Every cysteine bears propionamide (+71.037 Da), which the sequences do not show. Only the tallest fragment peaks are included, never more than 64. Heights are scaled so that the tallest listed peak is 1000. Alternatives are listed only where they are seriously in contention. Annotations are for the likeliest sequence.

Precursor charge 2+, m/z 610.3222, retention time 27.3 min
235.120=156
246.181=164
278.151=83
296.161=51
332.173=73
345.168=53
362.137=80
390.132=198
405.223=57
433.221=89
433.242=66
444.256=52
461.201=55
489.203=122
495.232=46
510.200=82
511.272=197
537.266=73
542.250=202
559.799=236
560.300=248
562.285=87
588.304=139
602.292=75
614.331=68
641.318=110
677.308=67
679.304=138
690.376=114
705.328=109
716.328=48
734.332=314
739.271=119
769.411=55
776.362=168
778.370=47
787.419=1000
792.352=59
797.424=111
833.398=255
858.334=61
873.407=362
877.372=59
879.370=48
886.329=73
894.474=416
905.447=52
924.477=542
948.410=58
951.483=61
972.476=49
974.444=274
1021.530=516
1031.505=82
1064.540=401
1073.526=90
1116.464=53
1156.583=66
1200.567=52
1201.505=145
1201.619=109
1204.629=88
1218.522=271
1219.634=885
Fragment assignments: 787.419: y7 | 1219.634: precursor | 924.477: y8 | 1021.530: y9 | 560.300: y10 2+ isotope | 559.799: y10 2+ | 542.250: int(PSIED) | 511.272: y9 2+ | 246.181: y2 | 690.376: y6 | 641.318: int(PSIEDV) | 1073.526: b10 | 433.221: b4 | 278.151: b3-H2O | 332.173: int(PPH) | 537.266: b10 2+ | 405.223: a4 | 769.411: y7-H2O | 296.161: b3
Suggested sequence: TPPHPSIEDVK
Confidence: 99%
PTMs: none
Theoretical neutral mass: 1218.6245 Da
Error: +4.4 ppm
Explained intensity: 47%
Cleavages seen: 7 of 10
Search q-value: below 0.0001
Protein: DmX-like protein 2 (DMXL2, Q8TDJ6)
Observed mass: 1218.630 Da
Residues whose order the peaks leave open: S6-D9

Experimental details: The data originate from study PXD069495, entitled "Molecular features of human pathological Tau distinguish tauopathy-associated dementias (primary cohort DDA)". The sample derives from Homo sapiens. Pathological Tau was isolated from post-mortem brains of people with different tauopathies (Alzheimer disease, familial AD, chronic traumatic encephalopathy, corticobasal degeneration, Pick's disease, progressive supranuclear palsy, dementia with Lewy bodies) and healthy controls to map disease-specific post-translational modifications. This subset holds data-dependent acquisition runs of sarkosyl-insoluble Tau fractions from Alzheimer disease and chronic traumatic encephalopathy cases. Experimental condition: material: cerebral cortex; clinical group: Alzheimer disease; extract: sarkosyl-insoluble fraction. Digested with trypsin. Note that the instrument was timsTOF Pro.